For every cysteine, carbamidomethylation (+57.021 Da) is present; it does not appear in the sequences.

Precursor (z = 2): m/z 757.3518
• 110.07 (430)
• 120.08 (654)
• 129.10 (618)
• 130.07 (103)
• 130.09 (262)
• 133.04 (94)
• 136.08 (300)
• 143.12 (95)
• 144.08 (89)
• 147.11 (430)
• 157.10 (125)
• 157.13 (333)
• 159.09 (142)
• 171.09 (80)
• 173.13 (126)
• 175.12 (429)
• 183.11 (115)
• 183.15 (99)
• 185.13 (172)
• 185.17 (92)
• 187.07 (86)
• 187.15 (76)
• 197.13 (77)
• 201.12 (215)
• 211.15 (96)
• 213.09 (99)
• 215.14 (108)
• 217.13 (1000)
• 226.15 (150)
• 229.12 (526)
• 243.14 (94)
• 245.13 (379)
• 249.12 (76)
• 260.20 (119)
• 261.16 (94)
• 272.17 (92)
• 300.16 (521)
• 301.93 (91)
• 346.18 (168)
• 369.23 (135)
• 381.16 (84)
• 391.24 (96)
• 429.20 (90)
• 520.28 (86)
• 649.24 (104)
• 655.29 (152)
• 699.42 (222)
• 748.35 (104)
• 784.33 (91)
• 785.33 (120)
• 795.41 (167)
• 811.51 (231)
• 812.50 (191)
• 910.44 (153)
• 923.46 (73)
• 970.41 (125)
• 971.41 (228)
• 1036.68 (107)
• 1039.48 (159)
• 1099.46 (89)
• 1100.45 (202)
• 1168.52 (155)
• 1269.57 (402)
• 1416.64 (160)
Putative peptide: PFTEEDFQEMIK [probable]
Modifications: none
Elemental formula: C68H100N14O23S
Calculated monoisotopic mass: 1512.6806 Da
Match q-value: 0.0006
Protein: MAGUK p55 subfamily member 7 (MPP7, Q5T2T1)
Position in protein: 515-526
Taxon: Homo sapiens
Observed mass: 1512.689 Da
Annotation:
• 110.07 (430) <?>
• 120.08 (654) <imm. F>
• 129.10 (618) <y1-H2O>
• 130.07 (103) <?>
• 130.09 (262) <y1-NH3>
• 133.04 (94) <?>
• 136.08 (300) <?>
• 143.12 (95) <?>
• 144.08 (89) <?>
• 147.11 (430) <y1>
• 157.10 (125) <?>
• 157.13 (333) <?>
• 159.09 (142) <?>
• 171.09 (80) <?>
• 173.13 (126) <?>
• 175.12 (429) <?>
• 183.11 (115) <?>
• 183.15 (99) <?>
• 185.13 (172) <?>
• 185.17 (92) <?>
• 187.07 (86) <?>
• 187.15 (76) <?>
• 197.13 (77) <?>
• 201.12 (215) <?>
• 211.15 (96) <?>
• 213.09 (99) <?>
• 215.14 (108) <?>
• 217.13 (1000) <a2>
• 226.15 (150) <?>
• 229.12 (526) <?>
• 243.14 (94) <?>
• 245.13 (379) <b2>
• 249.12 (76) <?>
• 260.20 (119) <y2>
• 261.16 (94) <?>
• 272.17 (92) <?>
• 300.16 (521) <?>
• 301.93 (91) <?>
• 346.18 (168) <b3>
• 369.23 (135) <?>
• 381.16 (84) <?>
• 391.24 (96) <y3>
• 429.20 (90) <?>
• 520.28 (86) <y4>
• 649.24 (104) <?>
• 655.29 (152) <?>
• 699.42 (222) <?>
• 748.35 (104) <prec-H2O++>
• 784.33 (91) <?>
• 785.33 (120) <?>
• 795.41 (167) <y6>
• 811.51 (231) <?>
• 812.50 (191) <?>
• 910.44 (153) <y7>
• 923.46 (73) <?>
• 970.41 (125) <?>
• 971.41 (228) <?>
• 1036.68 (107) <?>
• 1039.48 (159) <y8>
• 1099.46 (89) <?>
• 1100.45 (202) <?>
• 1168.52 (155) <y9>
• 1269.57 (402) <y10>
• 1416.64 (160) <y11>

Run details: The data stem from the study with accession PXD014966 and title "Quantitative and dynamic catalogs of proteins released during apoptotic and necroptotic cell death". Sample organism: Homo sapiens. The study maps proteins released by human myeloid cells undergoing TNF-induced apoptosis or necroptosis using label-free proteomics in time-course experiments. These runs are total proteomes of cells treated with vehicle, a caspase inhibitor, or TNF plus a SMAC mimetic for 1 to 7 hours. Digestion enzyme: trypsin. Peptides were fragmented with HCD.